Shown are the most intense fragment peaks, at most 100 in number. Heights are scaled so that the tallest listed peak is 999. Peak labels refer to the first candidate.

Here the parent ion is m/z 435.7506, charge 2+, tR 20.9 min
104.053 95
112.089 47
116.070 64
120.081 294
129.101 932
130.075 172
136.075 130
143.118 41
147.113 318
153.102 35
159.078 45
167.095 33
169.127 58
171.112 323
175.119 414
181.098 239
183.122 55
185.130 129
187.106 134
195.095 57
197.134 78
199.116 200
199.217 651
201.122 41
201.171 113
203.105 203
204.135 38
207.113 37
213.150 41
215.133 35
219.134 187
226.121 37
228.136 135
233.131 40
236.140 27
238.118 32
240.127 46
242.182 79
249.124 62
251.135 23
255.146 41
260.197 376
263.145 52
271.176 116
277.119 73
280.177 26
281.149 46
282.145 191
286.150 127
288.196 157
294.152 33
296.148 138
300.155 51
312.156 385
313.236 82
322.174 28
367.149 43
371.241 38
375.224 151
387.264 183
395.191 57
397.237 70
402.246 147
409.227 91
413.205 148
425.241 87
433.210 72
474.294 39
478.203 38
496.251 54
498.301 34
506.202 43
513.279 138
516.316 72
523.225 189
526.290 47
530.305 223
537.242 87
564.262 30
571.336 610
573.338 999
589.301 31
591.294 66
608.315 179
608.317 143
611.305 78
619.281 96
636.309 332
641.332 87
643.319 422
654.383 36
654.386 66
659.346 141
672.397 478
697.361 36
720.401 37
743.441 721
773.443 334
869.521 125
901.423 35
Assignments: 147.113 -> y1+ +K; 260.197 -> y2+ +L; 375.224 -> y3+ +D; 474.294 -> y4+ +V; 672.397 -> y6+ +TP; 773.443 -> y7+ +T; 300.155 -> b3+ +PTT; 611.305 -> b6+ +PVD; 654.383 -> y6-H2O+; 181.098 -> b2-H2O+; 282.145 -> b3-H2O+; 171.112 -> a2+; 312.156 -> internal PVD; 413.205 -> internal TPVD; 425.241 -> internal PVDL
Potential peptides:
#1 PTTPVDLK [near certain]
PTMs: none | Chemical formula: C39H67N9O13 | Theoretical neutral mass: 869.4858 Da | Precursor error: +0.9 ppm | Observed mass: 869.487 Da | Specificity: one end was not made by the enzyme

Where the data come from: The peptides come from proteins digested with trypsin.